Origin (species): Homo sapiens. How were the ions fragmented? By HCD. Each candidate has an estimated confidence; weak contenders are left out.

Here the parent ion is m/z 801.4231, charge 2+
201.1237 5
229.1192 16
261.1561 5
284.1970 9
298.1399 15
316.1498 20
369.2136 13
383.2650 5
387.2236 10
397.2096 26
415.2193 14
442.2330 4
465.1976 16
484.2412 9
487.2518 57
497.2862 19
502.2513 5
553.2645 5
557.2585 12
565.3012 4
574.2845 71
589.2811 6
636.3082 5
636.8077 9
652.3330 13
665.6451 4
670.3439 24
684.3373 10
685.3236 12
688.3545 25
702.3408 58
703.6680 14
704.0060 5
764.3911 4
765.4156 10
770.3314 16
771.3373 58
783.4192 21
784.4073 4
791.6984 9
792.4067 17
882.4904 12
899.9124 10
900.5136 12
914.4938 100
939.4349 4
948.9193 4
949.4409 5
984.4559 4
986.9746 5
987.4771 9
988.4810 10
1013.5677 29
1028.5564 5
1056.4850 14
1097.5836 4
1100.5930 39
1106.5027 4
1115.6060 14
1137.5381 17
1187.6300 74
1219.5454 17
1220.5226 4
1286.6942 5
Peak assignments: {"y8": 914.4938, "y11": 1187.6300, "y5": 574.2845, "y6": 702.3408, "y4": 487.2518, "y10": 1100.5930, "y9": 1013.5677, "b4-H2O": 397.2096, "b7": 688.3545, "b7-H2O": 670.3439, "b8-H2O": 783.4192, "b3": 316.1498, "precursor-H2O 2+": 792.4067, "b2": 229.1192, "b3-H2O": 298.1399, "b11": 1115.6060, "b4": 415.2193, "y6-NH3": 685.3236, "b9-H2O": 882.4904, "y5-NH3": 557.2585, "b9": 900.5136, "a4": 387.2236, "y6-H2O": 684.3373, "b5-H2O": 484.2412, "b6": 589.2811, "b5": 502.2513, "y12": 1286.6942, "a2": 201.1237, "y2": 261.1561, "b10": 1028.5564, "b11-H2O": 1097.5836}
Possible peptides:
1) LDSVSSVLVQSPENK (prob. 99%)
PTMs: none
Chemical formula: C68H116N18O26
Matched intensity: 69%
Cleavages seen: 10 of 14
Residues whose order the peaks leave open: L1-D2, L8-V9, P12-E13, N14-K15